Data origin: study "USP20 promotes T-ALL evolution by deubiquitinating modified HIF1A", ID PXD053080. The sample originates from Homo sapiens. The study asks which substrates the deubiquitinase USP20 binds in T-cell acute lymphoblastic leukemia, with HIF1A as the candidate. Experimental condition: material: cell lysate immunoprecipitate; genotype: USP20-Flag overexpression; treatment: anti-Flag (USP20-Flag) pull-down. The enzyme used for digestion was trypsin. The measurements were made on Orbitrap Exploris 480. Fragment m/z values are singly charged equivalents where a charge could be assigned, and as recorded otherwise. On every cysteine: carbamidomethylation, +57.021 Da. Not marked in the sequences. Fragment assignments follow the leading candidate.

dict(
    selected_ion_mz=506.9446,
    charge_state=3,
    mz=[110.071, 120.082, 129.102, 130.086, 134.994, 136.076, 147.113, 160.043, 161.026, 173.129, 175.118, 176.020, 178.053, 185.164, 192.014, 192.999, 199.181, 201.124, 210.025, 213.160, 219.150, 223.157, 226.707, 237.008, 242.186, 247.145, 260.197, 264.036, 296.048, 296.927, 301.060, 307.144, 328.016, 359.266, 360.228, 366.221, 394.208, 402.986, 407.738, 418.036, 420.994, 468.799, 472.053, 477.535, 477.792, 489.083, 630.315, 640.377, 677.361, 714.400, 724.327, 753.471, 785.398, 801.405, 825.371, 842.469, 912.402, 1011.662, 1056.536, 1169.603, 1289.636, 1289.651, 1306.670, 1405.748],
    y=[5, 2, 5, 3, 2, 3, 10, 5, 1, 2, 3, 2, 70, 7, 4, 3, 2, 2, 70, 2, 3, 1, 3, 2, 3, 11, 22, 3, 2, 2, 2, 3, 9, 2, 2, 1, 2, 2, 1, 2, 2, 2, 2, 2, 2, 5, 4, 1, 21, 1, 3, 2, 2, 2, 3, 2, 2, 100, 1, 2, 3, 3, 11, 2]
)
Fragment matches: 175.118 (y1), 677.361 (y5), 1056.536 (y8), 1169.603 (y9), 1306.670 (y10), 1405.748 (y11), 213.160 (b2), 714.400 (b6), 842.469 (b7), 394.208 (y6-H2O²⁺), 1289.636 (y10-NH3), 185.164 (a2), 110.071 (imm H), 136.076 (imm Y)
Likeliest peptide: IVHINHQPYLER
Certainty: 75%
Other candidates: none of these (25%)